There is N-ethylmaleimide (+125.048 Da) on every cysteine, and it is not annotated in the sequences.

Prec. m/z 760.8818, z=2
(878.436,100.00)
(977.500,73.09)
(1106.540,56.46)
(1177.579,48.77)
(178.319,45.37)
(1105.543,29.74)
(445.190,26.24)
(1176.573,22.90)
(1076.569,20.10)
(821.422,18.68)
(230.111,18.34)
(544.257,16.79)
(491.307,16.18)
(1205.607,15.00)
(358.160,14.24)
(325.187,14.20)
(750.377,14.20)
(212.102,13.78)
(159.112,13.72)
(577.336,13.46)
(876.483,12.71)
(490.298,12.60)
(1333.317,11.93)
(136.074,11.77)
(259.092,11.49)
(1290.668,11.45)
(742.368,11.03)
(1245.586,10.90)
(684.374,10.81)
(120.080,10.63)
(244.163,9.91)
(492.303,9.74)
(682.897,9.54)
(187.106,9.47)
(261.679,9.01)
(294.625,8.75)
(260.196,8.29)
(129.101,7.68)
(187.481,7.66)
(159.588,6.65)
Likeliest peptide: SVEEVVGAAFEVER
Chance of being right: 0.99
Mods: none; Elemental formula: C66H105N17O24; Intensity explained: 43%; Cleavages seen: 7 of 13; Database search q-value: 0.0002; Protein: Thioredoxin family protein (FGENESH: predicted gene_5.563, A0A0K3CF02); Position in protein: 353-366; Species: Rhodotorula toruloides; Neutral mass: 1519.749 Da; Order taken from the database: S1-V2, A9-R14
Identified fragments:
120.08	Imm-F
159.11	a_2
187.11	b_2
259.09	int(EE)
358.16	int(VEE)
445.19	b_4
544.26	b_5
750.38	y_6
821.42	y_7
878.44	y_8
977.50	y_9
1076.57	y_10
1205.61	y_11

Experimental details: The study's record names Yarrowia lipolytica and Rhodotorula toruloides. The sample: strain: IFO0880; material: cells; method: label-free data-dependent acquisition, Orbitrap Fusion Lumos. Proteolysis was carried out with trypsin. Fragmentation was carried out by HCD.